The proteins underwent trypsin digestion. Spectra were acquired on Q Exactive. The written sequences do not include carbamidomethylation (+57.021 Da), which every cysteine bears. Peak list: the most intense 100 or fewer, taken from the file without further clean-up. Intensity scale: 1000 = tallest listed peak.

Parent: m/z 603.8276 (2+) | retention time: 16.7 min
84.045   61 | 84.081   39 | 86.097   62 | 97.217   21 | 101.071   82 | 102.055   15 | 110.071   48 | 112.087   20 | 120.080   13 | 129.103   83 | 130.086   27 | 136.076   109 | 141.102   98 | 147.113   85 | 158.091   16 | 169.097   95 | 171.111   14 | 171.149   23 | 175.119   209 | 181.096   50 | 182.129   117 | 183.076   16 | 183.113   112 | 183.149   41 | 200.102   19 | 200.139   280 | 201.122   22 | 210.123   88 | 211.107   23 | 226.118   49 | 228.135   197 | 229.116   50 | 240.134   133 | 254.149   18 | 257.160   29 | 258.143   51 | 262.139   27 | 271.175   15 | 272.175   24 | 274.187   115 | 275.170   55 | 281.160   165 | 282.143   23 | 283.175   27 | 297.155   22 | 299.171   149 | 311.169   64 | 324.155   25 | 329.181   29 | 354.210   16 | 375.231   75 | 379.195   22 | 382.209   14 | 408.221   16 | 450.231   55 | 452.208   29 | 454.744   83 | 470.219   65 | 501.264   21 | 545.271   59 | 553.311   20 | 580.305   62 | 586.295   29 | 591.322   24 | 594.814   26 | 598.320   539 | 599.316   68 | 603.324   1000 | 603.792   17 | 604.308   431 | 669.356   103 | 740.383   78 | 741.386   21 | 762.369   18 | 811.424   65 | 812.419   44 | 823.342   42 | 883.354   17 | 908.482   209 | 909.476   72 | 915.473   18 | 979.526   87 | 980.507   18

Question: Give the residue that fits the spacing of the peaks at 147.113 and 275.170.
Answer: The match is glutamine (Q): gap 128.057, residue mass 128.059.

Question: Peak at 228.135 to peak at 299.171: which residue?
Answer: For a gap of 71.036, the match is alanine (A), with residue mass 71.037.

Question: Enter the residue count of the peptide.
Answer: 12 amino acid residues.

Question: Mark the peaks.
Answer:
- y1+, 147.113
- y2+, 275.170
- y4+, 501.264
- y5+, 598.320
- y6+, 669.356
- y7+, 740.383
- y8+, 811.424
- y9+, 908.482
- y9++, 454.744
- y10+, 979.526
- b2+, 228.135
- b3+, 299.171
- y1-H2O+, 129.103
- y1-NH3+, 130.086
- y2-H2O+, 257.160
- y2-NH3+, 258.143
- y5-H2O+, 580.305
- b2-H2O+, 210.123
- b2-NH3+, 211.107
- b3-H2O+, 281.160
- b3-NH3+, 282.143
- b4-NH3+, 379.195
- b5-NH3+, 450.231
- b7-H2O+, 591.322
- a1+, 101.071
- a2+, 200.139
- a3+, 271.175
- precursor-H2O++, 594.814
- AP-CO internal, 141.102
- AP internal, 169.097
- VA internal, 171.111
- APA internal, 240.134
- APAA internal, 311.169
- PPE internal, 324.155
- PAAAP internal, 408.221
- immonium E-H2O, 84.045
- immonium K-NH3, 84.081
- immonium E, 102.055
- y7+ M+1, 741.386

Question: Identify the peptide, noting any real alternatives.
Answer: QVAPAAAPPEQK (confidence 0.99)

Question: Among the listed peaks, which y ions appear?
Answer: y1, y2, y4, y5, y6, y7, y8, y9 and y10.

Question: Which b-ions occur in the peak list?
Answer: b2 and b3.